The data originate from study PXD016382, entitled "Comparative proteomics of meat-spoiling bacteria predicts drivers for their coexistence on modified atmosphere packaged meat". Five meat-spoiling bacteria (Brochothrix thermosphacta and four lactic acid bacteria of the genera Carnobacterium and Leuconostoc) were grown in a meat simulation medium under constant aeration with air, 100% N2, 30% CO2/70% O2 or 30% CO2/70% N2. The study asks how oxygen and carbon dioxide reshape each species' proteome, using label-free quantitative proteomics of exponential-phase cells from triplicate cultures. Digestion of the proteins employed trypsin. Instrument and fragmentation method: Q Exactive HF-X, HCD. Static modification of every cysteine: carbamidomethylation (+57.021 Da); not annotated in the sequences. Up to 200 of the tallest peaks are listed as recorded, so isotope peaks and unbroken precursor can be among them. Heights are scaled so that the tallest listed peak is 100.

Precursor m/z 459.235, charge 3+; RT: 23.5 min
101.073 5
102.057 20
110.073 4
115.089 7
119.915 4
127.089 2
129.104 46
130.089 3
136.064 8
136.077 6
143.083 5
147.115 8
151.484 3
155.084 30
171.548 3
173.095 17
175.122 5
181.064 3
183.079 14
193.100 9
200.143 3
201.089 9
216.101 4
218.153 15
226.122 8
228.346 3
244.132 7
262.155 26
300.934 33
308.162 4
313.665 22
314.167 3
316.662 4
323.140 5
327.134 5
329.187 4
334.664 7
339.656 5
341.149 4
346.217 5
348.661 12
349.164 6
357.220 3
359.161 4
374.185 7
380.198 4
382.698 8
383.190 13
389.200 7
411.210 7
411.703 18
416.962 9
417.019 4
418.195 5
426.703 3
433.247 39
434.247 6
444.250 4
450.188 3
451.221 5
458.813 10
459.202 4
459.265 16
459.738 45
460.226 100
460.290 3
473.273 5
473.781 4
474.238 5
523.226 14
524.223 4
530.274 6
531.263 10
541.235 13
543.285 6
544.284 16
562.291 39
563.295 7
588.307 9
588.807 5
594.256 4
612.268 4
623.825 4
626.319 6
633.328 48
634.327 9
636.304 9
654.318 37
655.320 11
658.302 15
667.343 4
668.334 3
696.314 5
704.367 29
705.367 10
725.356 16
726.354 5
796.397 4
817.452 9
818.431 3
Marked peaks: y1 +K = 147.115, y2 +A = 218.153, y4 +SQ = 433.247, y5 +E = 562.291, y6 +A = 633.328, y7 +A = 704.367, y8 +I = 817.452, y9++ +K = 473.273, y11++ +DD = 588.307, y12++ +A = 623.825, b2 +EA = 201.089, y1-H2O = 129.104, y1-NH3 = 130.089, y2-H2O = 200.143, y3-NH3 = 329.187, y5-H2O = 544.284, y6-H2O++ = 308.162, b2-H2O = 183.079, b5-H2O = 541.235, b6-H2O = 654.318, b7-H2O = 725.356, b8-H2O = 796.397, a1 = 102.057, a2 = 173.095, internal-DKI = 357.220, internal-DDK = 359.161, immonium Q = 101.073, y4 M+1 = 434.247, y5 M+1 = 563.295, y11++ M+1 = 588.807, y6 M+1 = 634.327, b6-H2O M+1 = 655.320, y7 M+1 = 705.367, b7-H2O M+1 = 726.354
Peptide matches: {"EADDKIAAESQAK": "99%"}
Calculated mass: 1374.6627 Da; Bond coverage: 10 of 12; Protein: Putative host cell surface-exposed lipoprotein Ltp-like HTH region domain-containing protein (CKN69_11870, A0A7Z8G3E2); Precursor neutral mass: 1374.683 Da; Residues whose order the peaks leave open: S10-Q11